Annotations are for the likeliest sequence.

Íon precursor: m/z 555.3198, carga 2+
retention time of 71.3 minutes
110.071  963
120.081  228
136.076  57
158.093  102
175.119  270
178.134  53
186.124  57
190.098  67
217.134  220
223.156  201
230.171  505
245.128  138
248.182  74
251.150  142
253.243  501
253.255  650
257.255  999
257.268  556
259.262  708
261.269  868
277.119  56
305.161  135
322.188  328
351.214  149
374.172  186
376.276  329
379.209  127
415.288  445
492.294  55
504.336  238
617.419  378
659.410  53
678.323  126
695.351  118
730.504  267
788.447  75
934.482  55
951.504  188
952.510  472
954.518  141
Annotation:
immonium F: 120.081
y1-NH3: 158.093
y1: 175.119
intact tag: 230.171
y2-NH3: 305.161
y2: 322.188
b2: 415.288
b4: 659.410
y5-NH3: 678.323
y5: 695.351
b5: 788.447
First choice: GK(+229.16)PFEFR (highly likely, 95%)
Calculated monoisotopic mass: 1108.6232 Da | Error: +1.6 ppm | Matched intensity: 21% | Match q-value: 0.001 | Protein match: peptidylprolyl isomerase (MGAL_10B090571, A0A8B6EBJ6) | Taxon: Mytilus galloprovincialis | Order taken from the database: G1-K2, P3-F4

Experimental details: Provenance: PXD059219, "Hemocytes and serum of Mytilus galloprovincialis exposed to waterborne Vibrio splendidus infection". Species: Mytilus galloprovincialis. Sample conditions: run type: fraction series; material: hemocytes; tmt mix: 5 control and 5 Vibrio splendidus infected pools; fraction: high pH fraction 5. Protease for the digest: trypsin. Mass spectrometer used: LTQ Orbitrap Elite.